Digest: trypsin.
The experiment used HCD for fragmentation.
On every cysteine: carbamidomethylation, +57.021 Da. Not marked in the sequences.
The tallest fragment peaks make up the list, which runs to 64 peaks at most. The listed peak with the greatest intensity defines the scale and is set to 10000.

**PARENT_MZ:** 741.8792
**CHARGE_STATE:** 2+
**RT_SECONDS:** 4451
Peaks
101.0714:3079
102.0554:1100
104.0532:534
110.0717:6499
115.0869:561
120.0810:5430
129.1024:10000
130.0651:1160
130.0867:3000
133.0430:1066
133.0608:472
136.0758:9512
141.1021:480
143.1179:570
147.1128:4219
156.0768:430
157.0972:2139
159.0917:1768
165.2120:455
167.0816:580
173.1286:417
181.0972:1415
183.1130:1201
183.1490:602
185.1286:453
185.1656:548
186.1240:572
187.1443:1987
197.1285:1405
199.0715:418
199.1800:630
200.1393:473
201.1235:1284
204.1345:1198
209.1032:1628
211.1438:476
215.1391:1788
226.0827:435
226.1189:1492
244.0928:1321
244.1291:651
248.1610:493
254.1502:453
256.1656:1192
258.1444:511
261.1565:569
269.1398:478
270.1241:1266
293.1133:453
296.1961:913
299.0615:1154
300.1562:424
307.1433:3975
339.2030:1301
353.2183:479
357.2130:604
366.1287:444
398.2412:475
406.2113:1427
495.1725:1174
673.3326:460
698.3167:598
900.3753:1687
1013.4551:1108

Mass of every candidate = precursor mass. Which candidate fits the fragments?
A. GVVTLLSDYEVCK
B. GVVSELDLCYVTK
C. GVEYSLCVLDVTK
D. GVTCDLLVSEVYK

A: GVVTLLSDYEVCK. Matched ions (b and y): 9 for A, 4 for B, 3 for C and 3 for D.

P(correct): 99%
Peak annotations: 102.0554 = imm. E; 129.1024 = a2; 130.0867 = y1-NH3; 133.0430 = imm. C(cam); 136.0758 = imm. Y; 147.1128 = y1; 157.0972 = b2; 173.1286 = int VT-CO; 183.1130 = int VT-H2O; 187.1443 = int TL-CO; 197.1285 = int TL-H2O; 201.1235 = int VT; 215.1391 = int TL; 256.1656 = b3; 293.1133 = int YE; 307.1433 = y2; 339.2030 = b4-H2O; 357.2130 = b4; 366.1287 = int SDY; 406.2113 = y3; 495.1725 = int SDYE; 698.3167 = y5; 900.3753 = y7; 1013.4551 = y8